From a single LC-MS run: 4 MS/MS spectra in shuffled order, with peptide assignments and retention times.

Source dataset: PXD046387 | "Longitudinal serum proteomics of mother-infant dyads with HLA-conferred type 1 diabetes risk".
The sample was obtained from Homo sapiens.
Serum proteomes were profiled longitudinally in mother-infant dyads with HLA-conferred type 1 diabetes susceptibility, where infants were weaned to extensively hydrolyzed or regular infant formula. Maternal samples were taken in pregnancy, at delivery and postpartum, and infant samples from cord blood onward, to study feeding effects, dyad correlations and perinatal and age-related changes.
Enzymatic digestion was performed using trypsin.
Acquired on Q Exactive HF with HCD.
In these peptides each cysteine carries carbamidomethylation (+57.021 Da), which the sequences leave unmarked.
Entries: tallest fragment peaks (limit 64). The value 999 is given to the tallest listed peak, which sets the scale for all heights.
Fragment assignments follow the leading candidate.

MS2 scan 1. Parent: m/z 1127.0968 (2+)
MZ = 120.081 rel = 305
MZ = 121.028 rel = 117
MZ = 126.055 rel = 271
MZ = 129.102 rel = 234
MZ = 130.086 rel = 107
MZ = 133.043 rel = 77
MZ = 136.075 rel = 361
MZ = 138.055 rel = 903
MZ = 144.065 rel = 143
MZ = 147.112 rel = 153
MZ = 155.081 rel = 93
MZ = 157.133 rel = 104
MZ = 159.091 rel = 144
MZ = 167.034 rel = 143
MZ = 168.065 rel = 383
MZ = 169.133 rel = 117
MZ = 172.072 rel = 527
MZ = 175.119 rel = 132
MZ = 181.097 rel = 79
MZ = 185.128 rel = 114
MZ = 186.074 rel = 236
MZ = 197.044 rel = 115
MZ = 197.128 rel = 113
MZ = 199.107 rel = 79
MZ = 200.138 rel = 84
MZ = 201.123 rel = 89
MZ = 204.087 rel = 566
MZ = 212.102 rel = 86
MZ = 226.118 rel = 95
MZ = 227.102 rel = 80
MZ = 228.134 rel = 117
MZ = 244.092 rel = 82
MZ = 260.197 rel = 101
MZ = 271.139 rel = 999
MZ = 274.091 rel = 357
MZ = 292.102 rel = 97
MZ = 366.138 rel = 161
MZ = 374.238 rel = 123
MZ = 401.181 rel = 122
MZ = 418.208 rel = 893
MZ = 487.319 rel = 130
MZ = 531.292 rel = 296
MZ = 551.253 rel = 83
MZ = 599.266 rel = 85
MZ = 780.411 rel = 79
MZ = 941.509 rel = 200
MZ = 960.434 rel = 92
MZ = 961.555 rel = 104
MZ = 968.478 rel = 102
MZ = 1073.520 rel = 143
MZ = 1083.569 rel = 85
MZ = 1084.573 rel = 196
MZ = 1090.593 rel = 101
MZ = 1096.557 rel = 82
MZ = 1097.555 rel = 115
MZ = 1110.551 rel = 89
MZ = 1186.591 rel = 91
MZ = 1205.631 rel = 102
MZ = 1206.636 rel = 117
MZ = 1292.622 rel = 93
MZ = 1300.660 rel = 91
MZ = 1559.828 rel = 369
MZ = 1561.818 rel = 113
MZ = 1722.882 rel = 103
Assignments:
y(1) +K: 147.11
y(2) +I: 260.20
y(3) +N: 374.24
y(4) +L: 487.32
y(8): 961.56
y(10) +DE: 1205.63
y(13) +PEK: 1559.83
y(13)++: 780.41
y(14) +Y: 1722.88
b(1) +[+43.0058]-Q: 172.07
b(2) +V: 271.14
b(3) +F: 418.21
b(4) +L: 531.29
b(10): 1292.62
y(1)-H2O: 129.10
y(1)-NH3: 130.09
b(3)-NH3: 401.18
int(PT-H2O): 181.10
int(PT): 199.11
int(LN-CO): 200.14
int(PE): 227.10
int(LN): 228.13
int(PEKDE): 599.27
imm(F): 120.08
imm(Y): 136.08
y(10) iso1: 1206.64
Plausible peptides: {"[+43.0058]-QVFLYPEKDEPTYILNIK": "very likely"}
tR = 37.4 min

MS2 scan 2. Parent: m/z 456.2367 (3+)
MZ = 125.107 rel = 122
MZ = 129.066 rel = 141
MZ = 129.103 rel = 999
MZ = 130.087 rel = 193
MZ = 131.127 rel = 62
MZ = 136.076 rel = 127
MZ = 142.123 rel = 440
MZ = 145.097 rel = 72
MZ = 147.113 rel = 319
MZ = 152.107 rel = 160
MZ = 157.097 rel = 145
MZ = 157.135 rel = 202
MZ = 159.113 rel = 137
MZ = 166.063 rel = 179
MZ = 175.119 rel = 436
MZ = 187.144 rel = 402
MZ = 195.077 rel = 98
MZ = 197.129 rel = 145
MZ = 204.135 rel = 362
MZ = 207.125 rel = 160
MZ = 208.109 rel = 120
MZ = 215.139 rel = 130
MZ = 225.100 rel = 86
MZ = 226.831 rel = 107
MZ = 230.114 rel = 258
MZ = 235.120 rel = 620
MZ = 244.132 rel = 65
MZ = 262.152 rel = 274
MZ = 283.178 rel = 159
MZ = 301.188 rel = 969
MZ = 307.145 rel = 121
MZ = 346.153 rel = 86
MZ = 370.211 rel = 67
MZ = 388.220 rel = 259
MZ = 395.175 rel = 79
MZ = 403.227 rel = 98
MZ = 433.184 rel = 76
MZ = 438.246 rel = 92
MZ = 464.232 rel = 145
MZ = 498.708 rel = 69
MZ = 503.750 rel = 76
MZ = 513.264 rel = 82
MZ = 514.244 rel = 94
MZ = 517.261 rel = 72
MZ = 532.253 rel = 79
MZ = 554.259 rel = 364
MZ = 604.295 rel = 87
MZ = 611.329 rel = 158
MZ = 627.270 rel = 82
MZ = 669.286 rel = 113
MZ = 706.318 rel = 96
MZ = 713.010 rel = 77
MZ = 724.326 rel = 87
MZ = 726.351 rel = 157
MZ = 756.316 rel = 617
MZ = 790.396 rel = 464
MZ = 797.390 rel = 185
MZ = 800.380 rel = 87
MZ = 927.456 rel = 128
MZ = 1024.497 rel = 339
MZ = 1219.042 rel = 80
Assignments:
y(1) +K: 147.11
y(2) +G: 204.14
y(3) +P: 301.19
y(4) +S: 388.22
y(5) +E: 517.26
y(6) +S: 604.30
y(8) +SV: 790.40
y(9) +H: 927.46
y(9)++: 464.23
b(2) +LT: 215.14
y(1)-H2O: 129.10
y(1)-NH3: 130.09
y(3)-H2O: 283.18
y(4)-H2O: 370.21
y(10)-H2O++: 503.75
b(2)-H2O: 197.13
a(2): 187.14
Plausible peptides: {"LTQPHSVSESPGK": "near certain"}
tR = 8.7 min

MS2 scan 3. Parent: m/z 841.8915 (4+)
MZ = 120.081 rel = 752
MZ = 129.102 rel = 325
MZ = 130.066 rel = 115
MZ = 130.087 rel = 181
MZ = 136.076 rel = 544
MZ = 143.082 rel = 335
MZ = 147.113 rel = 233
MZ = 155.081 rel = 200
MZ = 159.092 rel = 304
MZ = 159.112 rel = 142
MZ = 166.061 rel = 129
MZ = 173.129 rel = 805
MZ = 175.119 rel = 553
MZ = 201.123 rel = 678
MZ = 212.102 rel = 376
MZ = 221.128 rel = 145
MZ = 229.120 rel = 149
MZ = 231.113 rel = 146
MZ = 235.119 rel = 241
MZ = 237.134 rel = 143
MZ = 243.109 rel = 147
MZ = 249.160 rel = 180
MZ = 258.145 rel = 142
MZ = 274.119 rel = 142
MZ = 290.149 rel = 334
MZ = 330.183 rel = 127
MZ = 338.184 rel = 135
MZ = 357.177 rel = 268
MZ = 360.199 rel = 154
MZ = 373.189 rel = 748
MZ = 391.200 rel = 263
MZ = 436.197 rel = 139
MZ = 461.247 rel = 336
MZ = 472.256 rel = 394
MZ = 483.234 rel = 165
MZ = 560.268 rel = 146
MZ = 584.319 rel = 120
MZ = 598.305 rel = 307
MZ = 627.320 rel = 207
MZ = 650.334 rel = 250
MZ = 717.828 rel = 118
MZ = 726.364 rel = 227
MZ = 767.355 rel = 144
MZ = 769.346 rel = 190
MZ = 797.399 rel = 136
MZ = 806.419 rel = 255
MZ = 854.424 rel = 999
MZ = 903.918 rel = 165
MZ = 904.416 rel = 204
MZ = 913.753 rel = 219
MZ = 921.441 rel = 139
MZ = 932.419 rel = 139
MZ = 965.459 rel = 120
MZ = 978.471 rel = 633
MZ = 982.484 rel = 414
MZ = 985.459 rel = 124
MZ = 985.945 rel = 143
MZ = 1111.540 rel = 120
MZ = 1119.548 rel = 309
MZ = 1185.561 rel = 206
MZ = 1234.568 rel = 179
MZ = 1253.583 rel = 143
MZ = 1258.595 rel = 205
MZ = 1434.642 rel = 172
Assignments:
y(1) +R: 175.12
y(3) +AN: 360.20
y(4) +T: 461.25
y(5) +H: 598.31
y(6) +Q: 726.36
y(7) +A: 797.40
y(8) +G: 854.42
y(9) +Q: 982.48
y(10) +H: 1119.55
y(10)++: 560.27
y(11) +D: 1234.57
y(13) +AE: 1434.64
y(13)++: 717.83
y(14)++ +V: 767.36
y(16)++ +SW: 903.92
y(17)++ +Y: 985.46
b(1) +[+43.0058]-V: 143.08
b(2) +F: 290.15
b(3) +T: 391.20
b(5) +VH: 627.32
b(9): 1111.54
b(10) +F: 1258.60
y(9)-NH3: 965.46
y(9)-NH3++: 483.23
b(3)-H2O: 373.19
b(4)-H2O: 472.26
int(TV-CO): 173.13
int(TV): 201.12
int(PN): 212.10
int(HP): 235.12
int(VH): 237.13
int(SW): 274.12
int(TVH): 338.18
int(PNLCFH): 769.35
imm(F): 120.08
imm(Y): 136.08
imm(W): 159.09
y(16)++ iso1: 904.42
Plausible peptides: {"[+43.0058]-VFTVHPNLCFHYSWVAEDHQGAQHTANR": "very likely"}
tR = 31.6 min

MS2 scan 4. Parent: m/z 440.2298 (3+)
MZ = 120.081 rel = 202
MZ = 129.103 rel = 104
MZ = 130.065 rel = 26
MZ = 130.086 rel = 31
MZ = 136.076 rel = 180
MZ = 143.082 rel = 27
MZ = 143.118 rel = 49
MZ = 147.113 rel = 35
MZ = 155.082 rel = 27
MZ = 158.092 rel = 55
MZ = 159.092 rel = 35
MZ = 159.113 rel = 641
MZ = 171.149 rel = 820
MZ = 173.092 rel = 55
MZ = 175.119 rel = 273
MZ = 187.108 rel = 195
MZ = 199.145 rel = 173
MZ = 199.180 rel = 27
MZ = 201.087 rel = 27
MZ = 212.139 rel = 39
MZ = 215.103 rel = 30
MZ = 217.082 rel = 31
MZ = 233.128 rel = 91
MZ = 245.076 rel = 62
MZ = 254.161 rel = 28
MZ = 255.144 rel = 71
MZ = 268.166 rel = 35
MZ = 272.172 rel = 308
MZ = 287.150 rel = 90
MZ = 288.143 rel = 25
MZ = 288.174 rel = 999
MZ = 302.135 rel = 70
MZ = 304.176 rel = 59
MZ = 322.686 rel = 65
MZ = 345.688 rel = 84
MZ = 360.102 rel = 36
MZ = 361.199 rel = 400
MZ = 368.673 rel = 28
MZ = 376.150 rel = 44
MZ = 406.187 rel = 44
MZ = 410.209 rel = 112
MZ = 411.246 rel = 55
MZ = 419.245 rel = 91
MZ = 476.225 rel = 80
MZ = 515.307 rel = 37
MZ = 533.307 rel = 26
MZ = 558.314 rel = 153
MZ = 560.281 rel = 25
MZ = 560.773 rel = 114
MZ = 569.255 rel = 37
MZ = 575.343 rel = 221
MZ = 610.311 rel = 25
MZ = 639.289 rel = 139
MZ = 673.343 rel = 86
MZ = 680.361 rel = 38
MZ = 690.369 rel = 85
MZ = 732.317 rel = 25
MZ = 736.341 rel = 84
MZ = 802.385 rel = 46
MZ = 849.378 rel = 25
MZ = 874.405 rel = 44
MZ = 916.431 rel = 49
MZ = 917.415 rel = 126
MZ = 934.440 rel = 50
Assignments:
y(1) +R: 175.12
y(2) +P: 272.17
y(4) +FR: 575.34
y(4)++: 288.17
y(5) +N[+0.9840]: 690.37
y(5)++: 345.69
y(6)++ +E: 410.21
y(7) +D: 934.44
y(9)++ +SV: 560.77
y(10)++ +V: 610.31
b(2) +VV: 199.15
y(1)-NH3: 158.09
y(2)-H2O: 254.16
y(2)-NH3: 255.14
y(3)-NH3: 411.25
y(4)-NH3: 558.31
y(5)-NH3: 673.34
y(6)-NH3: 802.39
y(7)-H2O: 916.43
y(7)-NH3: 917.42
b(3)-H2O: 268.17
a(2): 171.15
int(VS-CO): 159.11
int(VS): 187.11
int(VD): 215.10
int(DE-CO): 217.08
int(DE): 245.08
int(SVD): 302.14
int(FR): 304.18
int(DEN[+0.9840]): 360.10
imm(F): 120.08
Plausible peptides: {"VVSVDEN[+0.9840]FRPR": "near certain"}
tR = 19.0 min